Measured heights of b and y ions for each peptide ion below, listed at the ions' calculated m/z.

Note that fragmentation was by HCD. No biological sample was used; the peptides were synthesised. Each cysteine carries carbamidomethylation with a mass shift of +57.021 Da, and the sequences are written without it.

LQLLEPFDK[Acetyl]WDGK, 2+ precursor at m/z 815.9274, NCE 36
147.113 2 y1
204.134 10 y2
242.150 100 b2
319.161 18 y3
355.234 36 b3
468.318 2 b4
505.241 19 y4
517.751 3 y8(2+)
675.346 14 y5
790.373 8 y6
937.441 3 y7
1034.494 39 y8
1163.537 5 y9
1276.621 3 y10
1389.705 4 y11

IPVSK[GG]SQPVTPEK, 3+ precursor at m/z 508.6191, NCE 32
147.113 8 y1
211.144 9 b2
276.155 5 y2
287.166 5 y5(2+)
310.213 3 b3
320.195 1 b5(2+)
335.692 32 y6(2+)
363.711 2 b6(2+)
373.208 70 y3
397.245 2 b4
427.740 1 b7(2+)
474.256 42 y4
476.267 2 b8(2+)
564.306 1 y9(2+)
573.324 11 y5
607.822 5 y10(2+)
639.382 3 b5
657.357 3 y11(2+)
670.377 100 y6
705.883 17 y12(2+)
726.414 2 b6
798.436 2 y7
854.473 5 b7
885.468 8 y8
1127.605 1 y9
1214.638 5 y10

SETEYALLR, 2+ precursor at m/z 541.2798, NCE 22
175.119 9 y1
217.082 92 b2
288.203 13 y2
318.130 19 b3
401.287 15 y3
433.243 41 y7(2+)
447.172 12 b4
472.324 35 y4
497.764 3 y8(2+)
610.235 5 b5
635.388 62 y5
681.273 3 b6
764.430 31 y6
794.357 3 b7
865.478 100 y7
907.441 1 b8

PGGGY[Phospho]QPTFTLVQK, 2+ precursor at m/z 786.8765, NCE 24
147.113 19 y1
155.081 5 b2
212.103 8 b3
269.124 8 b4
275.171 53 y2
374.240 29 y3
487.324 20 y4
512.154 25 b5
588.372 30 y5
640.213 74 b6
681.329 3 y11(2+)
709.839 18 y12(2+)
735.440 17 y6
737.265 2 b7
738.350 25 y13(2+)
836.488 6 y7
838.313 10 b8
933.540 100 y8
985.382 18 b9
1061.599 18 y9
1086.429 11 b10
1199.513 20 b11
1298.582 45 b12
1304.629 7 y10
1361.650 7 y11
1418.672 3 y12
1426.640 14 b13
1475.693 3 y13

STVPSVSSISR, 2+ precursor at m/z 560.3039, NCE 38
175.119 7 y1
189.087 12 b2
262.151 3 y2
288.155 1 b3
375.235 2 y3
416.730 16 y8(2+)
462.267 6 y4
549.299 28 y5
648.367 22 y6
735.400 43 y7
745.373 2 b8
832.452 100 y8
931.521 4 y9